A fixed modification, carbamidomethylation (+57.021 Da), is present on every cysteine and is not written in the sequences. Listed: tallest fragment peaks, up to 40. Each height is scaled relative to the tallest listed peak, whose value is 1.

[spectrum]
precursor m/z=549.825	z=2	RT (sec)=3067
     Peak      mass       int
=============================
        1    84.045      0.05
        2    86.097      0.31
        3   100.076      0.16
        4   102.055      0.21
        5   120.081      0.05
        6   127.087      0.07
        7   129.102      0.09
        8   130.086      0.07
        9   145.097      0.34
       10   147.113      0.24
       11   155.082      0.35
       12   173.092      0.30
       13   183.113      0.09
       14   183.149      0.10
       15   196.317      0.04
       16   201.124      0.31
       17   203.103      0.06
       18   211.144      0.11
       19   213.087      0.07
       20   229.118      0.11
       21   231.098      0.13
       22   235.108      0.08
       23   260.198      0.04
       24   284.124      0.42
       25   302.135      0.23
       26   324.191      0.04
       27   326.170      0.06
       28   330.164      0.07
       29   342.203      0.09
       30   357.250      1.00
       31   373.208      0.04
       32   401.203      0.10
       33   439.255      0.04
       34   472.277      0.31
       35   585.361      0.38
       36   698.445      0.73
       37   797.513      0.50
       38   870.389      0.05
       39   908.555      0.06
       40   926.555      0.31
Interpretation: ATEVLLDPIK
How sure: confident
Also possible: -
Chemical formula: C50H87N11O16
Theoretical neutral mass: 1097.6332 Da
Share of listed intensity explained: 93%
Cleavages seen: 8 of 9
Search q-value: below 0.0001
Precursor neutral mass: 1097.635 Da
Assigned peaks:
| m/z | ion |
|---|---|
| 84.045 | imm. E-H2O |
| 86.097 | imm. L/I |
| 102.055 | imm. E |
| 129.102 | y1-H2O |
| 130.086 | y1-NH3 |
| 145.097 | a2 |
| 147.113 | y1 |
| 155.082 | b2-H2O |
| 173.092 | b2 |
| 183.149 | internal PI-CO |
| 201.124 | internal EV-CO |
| 203.103 | internal TE-CO |
| 211.144 | internal PI |
| 213.087 | internal DP |
| 229.118 | internal EV |
| 231.098 | internal TE |
| 260.198 | y2 |
| 284.124 | b3-H2O |
| 302.135 | b3 |
| 324.191 | internal EVL-H2O |
| 326.170 | internal LDP |
| 330.164 | internal TEV |
| 342.203 | internal EVL |
| 357.250 | y3 |
| 373.208 | a4 |
| 401.203 | b4 |
| 439.255 | internal LLDP |
| 472.277 | y4 |
| 585.361 | y5 |
| 698.445 | y6 |
| 797.513 | y7 |
| 908.555 | y8-H2O |
| 926.555 | y8 |

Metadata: This one is from Sordaria macrospora. Sample conditions: strain: R19027 (wild type); genotype: wild type; genome: PRJNA391581; material: mycelium; time: 7 days; medium: BMM liquid medium; method: trypsin digestion, pH 8. Proteins were subjected to digestion with trypsin.